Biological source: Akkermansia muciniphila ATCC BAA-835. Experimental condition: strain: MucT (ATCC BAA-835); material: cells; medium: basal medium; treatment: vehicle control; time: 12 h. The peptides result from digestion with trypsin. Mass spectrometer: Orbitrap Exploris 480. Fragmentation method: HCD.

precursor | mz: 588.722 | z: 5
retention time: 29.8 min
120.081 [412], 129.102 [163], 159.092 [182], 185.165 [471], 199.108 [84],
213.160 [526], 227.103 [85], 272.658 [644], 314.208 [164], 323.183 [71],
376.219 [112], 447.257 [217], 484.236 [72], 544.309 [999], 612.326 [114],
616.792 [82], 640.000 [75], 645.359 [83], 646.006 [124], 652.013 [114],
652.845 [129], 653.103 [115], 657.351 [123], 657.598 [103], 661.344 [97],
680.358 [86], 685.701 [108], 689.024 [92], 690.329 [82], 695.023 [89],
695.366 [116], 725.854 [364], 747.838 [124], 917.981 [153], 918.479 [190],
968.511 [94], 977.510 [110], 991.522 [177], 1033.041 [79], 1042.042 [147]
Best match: VLTPEEAASLIKHGHHIGLSGFTPAGTAK
Posterior probability: 60%
Alternative assignments: nothing close
Ion assignments:
120.081 [412] immonium F, 129.102 [163] y1-H2O, 159.092 [182] unassigned, 185.165 [471] a2, 199.108 [84] internal-TP,
213.160 [526] b2, 227.103 [85] internal-PE, 272.658 [644] y6 2+, 314.208 [164] b3, 323.183 [71] y7 2+,
376.219 [112] y4, 447.257 [217] y5, 484.236 [72] unassigned, 544.309 [999] y6, 612.326 [114] unassigned,
616.792 [82] unassigned, 640.000 [75] unassigned, 645.359 [83] y7, 646.006 [124] unassigned, 652.013 [114] unassigned,
652.845 [129] unassigned, 653.103 [115] unassigned, 657.351 [123] unassigned, 657.598 [103] unassigned, 661.344 [97] unassigned,
680.358 [86] unassigned, 685.701 [108] unassigned, 689.024 [92] unassigned, 690.329 [82] unassigned, 695.023 [89] unassigned,
695.366 [116] unassigned, 725.854 [364] unassigned, 747.838 [124] unassigned, 917.981 [153] unassigned, 918.479 [190] unassigned,
968.511 [94] unassigned, 977.510 [110] unassigned, 991.522 [177] unassigned, 1033.041 [79] unassigned, 1042.042 [147] unassigned